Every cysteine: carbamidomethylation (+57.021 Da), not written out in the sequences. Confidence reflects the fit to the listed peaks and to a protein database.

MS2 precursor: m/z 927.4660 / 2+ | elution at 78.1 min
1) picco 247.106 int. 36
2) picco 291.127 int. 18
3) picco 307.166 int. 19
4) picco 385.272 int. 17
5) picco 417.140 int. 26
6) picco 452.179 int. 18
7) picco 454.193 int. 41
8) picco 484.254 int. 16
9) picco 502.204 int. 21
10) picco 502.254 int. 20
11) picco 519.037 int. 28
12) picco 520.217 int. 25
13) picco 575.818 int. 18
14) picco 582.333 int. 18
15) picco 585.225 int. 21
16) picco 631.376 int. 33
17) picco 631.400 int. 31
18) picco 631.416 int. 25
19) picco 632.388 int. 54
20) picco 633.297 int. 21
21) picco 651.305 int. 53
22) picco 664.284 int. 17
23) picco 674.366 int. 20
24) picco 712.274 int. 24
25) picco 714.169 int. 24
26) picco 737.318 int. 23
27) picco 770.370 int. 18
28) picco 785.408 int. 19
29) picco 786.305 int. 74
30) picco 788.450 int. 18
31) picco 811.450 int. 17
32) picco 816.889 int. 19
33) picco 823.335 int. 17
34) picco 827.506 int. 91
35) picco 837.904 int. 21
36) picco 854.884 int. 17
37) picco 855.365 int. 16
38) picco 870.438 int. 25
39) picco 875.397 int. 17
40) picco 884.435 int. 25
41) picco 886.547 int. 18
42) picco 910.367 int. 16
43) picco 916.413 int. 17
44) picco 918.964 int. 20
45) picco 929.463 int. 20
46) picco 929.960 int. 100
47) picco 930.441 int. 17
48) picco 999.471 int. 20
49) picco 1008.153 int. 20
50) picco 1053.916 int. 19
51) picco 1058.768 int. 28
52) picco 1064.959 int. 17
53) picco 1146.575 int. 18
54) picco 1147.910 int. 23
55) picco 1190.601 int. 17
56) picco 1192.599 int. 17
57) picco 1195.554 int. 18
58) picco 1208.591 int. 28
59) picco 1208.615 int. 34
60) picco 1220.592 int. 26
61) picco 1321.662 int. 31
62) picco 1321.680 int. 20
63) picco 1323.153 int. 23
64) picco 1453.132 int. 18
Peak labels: -
First choice: unknown
Precursor neutral mass: 1852.917 Da

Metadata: Proteins were cut into peptides with trypsin. Mass spectrometer used: timsTOF Pro.